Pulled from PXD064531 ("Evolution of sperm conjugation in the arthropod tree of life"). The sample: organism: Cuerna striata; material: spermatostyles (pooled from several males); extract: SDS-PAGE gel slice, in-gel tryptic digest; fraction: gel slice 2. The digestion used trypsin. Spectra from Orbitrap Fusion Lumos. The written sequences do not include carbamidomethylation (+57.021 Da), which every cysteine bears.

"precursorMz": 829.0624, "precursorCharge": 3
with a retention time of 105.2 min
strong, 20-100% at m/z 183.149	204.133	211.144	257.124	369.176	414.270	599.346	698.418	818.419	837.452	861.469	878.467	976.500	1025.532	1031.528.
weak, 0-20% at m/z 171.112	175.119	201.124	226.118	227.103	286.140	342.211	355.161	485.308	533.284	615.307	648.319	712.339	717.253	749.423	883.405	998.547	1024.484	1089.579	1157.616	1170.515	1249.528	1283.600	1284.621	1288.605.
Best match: AANLYSCDPGAEFLDYVNAPIGK
Certainty: highly likely
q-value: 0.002
Marked peaks:
204.13: y2
226.12: internal PGA
257.12: b3
355.16: internal PGAE
414.27: y4
485.31: y5
599.35: y6
698.42: y7
861.47: y8
976.50: y9
1089.58: y10
1249.53: b12
Likely also present: LGAHVTAVEFLNSIGGVGIDAEVSK, charge 3, m/z 828.44; its peaks: b2 171.11, y6 648.32, b8 749.42, y8 818.42, b9 878.47, b10 1025.53, y11 1031.53